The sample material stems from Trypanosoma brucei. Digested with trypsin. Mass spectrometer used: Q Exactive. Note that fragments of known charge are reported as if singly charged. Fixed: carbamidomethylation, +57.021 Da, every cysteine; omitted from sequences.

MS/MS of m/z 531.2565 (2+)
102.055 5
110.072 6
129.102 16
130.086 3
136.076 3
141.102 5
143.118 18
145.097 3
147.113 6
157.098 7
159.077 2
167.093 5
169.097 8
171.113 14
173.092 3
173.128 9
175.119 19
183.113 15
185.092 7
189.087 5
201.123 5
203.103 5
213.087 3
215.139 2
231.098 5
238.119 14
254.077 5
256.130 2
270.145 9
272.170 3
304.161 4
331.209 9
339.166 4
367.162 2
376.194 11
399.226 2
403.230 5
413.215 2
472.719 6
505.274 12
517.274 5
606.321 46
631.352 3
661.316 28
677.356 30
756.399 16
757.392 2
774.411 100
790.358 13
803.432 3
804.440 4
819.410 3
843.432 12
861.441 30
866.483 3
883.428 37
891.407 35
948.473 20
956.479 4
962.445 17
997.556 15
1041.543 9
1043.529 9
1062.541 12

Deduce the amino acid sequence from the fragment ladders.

Precursor (2+) at m/z 531.2565: neutral mass 1060.498 Da.

Starting from water plus a proton (19.018), the y series reads from the C-terminus:
y1 175.119: +156.101 = R
y2 304.161: +129.042 = E
y3 403.230: +99.069 = V
y5 661.316: +258.086 = tentatively E + E
y6 790.358: +129.042 = E
y7 891.407: +101.049 = T
y8 962.445: +71.038 = A
From the last y ion up to MH+: 99.06 = V

Together the steps give VATE[258.086]VER, with each open stretch written as its mass.

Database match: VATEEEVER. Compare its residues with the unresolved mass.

The gap of 258.086 is EE, calculated 258.085.
The peptide's calculated mass is 1060.504 Da.

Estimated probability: 0.99
Identified fragments:
891.407 y7
661.316 y5
175.119 y1
143.118 a2
962.445 y8
171.113 b2
790.358 y6
472.719 y8-H2O++
102.055 imm E
403.230 y3
304.161 y2